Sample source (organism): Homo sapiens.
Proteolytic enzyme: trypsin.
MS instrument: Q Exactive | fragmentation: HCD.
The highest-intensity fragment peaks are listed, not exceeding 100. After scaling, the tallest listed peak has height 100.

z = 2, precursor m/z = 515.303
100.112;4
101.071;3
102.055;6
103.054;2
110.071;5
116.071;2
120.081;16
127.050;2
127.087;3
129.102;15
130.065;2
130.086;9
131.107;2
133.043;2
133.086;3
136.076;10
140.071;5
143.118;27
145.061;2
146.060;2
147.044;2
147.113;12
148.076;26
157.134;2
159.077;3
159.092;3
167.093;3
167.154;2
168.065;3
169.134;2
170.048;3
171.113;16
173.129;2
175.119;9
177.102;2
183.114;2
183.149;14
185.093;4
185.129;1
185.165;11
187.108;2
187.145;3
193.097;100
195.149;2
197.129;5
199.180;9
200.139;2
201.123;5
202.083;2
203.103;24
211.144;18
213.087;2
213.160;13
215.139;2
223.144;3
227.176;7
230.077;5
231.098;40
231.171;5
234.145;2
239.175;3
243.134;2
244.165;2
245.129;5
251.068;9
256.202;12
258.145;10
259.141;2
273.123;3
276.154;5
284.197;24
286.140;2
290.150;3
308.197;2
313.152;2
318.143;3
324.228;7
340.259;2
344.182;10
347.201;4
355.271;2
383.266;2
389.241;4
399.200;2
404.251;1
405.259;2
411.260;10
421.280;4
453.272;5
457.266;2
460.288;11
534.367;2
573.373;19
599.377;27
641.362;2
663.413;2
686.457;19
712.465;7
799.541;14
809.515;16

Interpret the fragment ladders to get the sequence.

The precursor has m/z 515.303 and charge 2+, which gives a neutral mass of 1028.591 Da.

Stepping through the y ions from the C-terminus, beginning from water plus a proton (19.018):
y1 147.113: +128.095 = K
y2 276.154: +129.041 = E
y3 389.241: +113.087 = L/I
y5 599.377: +210.136 = a gap, perhaps L/I + P
y6 712.465: +113.088 = L/I
y7 809.515: +97.050 = P
The last y ion falls 220.08 short of MH+, which corresponds to Y with the terminal +57.02

The b ladder begins at 1.007 (a proton) and is read from the N-terminus:
b2 318.143: +317.136 = a gap, perhaps M + W
b? 641.362: +323.219 = an unresolved gap
Subtracting water and the last b ion from MH+: 370.23 = an unresolved gap

That gives [+57.0215]-YPL{210.136}LEK; these steps do not settle the rest. L = Leu or Ile.

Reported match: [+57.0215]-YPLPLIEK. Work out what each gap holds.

Gap 210.136 -> PL (210.137)
Total: 1028.591 Da calculated, 1028.591 Da from the precursor.

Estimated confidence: probable, 90%
Fragment annotation:
- Imm-E, 102.06
- y1-H2O, 129.10
- y1-NH3, 130.09
- Imm-Y, 136.08
- y1, 147.11
- a1, 193.10
- y2-H2O, 258.15
- y2, 276.15
- a2, 290.15
- internal-PLP, 308.20
- b2, 318.14
- internal-LPL, 324.23
- y3, 389.24
- y7++, 405.26
- internal-PLPL, 421.28
- internal-PLIE, 453.27
- internal-PLPLI, 534.37
- y5, 599.38
- b5, 641.36
- y6, 712.47
- y7, 809.52